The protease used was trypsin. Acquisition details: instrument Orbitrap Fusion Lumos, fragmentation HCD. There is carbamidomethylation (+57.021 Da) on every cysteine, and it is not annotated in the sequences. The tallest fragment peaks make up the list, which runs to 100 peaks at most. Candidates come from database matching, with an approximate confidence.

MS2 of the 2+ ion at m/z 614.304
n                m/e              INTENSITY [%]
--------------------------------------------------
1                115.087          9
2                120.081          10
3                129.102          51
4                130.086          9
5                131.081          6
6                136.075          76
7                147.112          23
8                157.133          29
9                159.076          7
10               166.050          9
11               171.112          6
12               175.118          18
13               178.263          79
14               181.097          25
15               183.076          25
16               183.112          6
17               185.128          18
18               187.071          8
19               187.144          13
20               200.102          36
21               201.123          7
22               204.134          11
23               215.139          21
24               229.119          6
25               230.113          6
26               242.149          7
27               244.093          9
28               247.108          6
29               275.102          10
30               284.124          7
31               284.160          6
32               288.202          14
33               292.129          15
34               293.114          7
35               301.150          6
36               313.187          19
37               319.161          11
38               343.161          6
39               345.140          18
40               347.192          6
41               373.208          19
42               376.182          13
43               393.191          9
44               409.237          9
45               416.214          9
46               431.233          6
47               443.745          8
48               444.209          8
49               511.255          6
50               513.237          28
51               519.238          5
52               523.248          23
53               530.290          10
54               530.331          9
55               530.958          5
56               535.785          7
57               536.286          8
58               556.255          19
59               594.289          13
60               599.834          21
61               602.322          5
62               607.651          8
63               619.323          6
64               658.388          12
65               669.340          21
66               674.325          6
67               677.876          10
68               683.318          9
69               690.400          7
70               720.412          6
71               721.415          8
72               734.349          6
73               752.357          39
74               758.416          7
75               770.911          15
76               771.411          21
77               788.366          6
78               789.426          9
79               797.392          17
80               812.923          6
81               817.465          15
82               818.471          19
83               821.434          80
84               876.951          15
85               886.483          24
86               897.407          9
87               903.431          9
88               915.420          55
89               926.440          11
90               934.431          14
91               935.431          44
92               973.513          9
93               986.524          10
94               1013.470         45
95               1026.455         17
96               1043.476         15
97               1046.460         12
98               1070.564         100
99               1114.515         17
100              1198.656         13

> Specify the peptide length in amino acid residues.
10 residues long.

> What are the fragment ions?
Imm-Y = 136.075 | y8 = 1013.470 | y5 = 669.340 | b2 = 215.139 | y4 = 556.255 | y1 = 175.118 | y6 = 797.392 | y9 = 1114.515 | a2 = 187.144 | y7 = 926.440 | y3 = 393.191 | b3-18 = 284.160

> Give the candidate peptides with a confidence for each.
LTSEQLYSMR
P(correct): 0.99

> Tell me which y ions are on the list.
y1, y3, y4, y5, y6, y7, y8 and y9.